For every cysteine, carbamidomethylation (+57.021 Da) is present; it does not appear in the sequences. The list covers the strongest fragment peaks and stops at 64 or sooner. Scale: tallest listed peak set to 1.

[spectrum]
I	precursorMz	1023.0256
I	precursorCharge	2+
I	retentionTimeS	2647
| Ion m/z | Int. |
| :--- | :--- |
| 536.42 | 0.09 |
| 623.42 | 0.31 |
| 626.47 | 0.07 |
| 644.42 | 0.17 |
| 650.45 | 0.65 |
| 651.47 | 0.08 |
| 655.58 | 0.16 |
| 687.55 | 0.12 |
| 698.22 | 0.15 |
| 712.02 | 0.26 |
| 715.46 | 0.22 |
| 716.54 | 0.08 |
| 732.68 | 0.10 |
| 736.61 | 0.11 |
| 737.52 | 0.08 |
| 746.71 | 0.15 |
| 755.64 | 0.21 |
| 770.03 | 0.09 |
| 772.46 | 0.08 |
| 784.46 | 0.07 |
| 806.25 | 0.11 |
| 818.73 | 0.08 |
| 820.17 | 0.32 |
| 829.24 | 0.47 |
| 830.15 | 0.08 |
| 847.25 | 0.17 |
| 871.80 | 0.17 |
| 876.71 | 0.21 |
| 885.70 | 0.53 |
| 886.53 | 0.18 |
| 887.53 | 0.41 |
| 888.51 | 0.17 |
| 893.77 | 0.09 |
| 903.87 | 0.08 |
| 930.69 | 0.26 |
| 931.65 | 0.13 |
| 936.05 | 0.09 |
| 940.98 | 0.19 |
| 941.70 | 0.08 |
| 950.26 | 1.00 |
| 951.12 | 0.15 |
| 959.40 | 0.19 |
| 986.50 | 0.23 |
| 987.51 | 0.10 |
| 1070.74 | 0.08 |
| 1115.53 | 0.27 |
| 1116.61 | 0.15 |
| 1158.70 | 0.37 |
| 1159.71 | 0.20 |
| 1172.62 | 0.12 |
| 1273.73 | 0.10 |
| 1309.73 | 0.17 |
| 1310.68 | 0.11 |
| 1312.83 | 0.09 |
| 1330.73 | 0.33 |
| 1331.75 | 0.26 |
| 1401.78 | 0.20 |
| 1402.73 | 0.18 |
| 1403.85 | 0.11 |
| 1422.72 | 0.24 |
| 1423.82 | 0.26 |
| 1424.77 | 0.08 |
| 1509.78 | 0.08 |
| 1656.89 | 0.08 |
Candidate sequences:
- [-17.0265]-QKLGPHAGDVEGHLSFLEK (99%)
Elemental formula: C92H141N25O28 | Theoretical neutral mass: 2044.0378 Da | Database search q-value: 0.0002 | Protein match: Apolipoprotein A-IV (APOA4, P06727) | Residues: 327-345 | Observed mass: 2044.037 Da
Annotated peaks: 536.42 [y4], 623.42 [y5], 736.61 [y6], 930.69 [y8], 1158.70 [y10], 1273.73 [y11], 1330.73 [y12], 1401.78 [y13], 770.03 [y14^2], 818.73 [y15^2], 847.25 [y16^2], 644.42 [b6], 715.46 [b7], 772.46 [b8], 887.53 [b9], 986.50 [b10], 1115.53 [b11], 1172.62 [b12], 1309.73 [b13], 655.58 [b13^2], 1422.72 [b14], 1509.78 [b15], 1656.89 [b16], 829.24 [b16^2], 885.70 [b17^2], 950.26 [b18^2], 626.47 [b6-H2O], 687.55 [a7], 755.64 [b15^2 or b8-NH3], 716.54 [b7 iso1], 888.51 [b9 iso1], 931.65 [y8 iso1], 987.51 [b10 iso1], 1116.61 [b11 iso1], 1159.71 [y10 iso1], 1310.68 [b13 iso1], 1331.75 [y12 iso1], 1402.73 [y13 iso1], 1423.82 [b14 iso1]

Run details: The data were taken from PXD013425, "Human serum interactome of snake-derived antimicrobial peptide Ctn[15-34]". Sample origin: Homo sapiens. Protein digestion was performed with trypsin. MS/MS on LTQ Orbitrap Velos, fragmentation by CID. Fragment masses are of low resolution, good to about 0.5 m/z.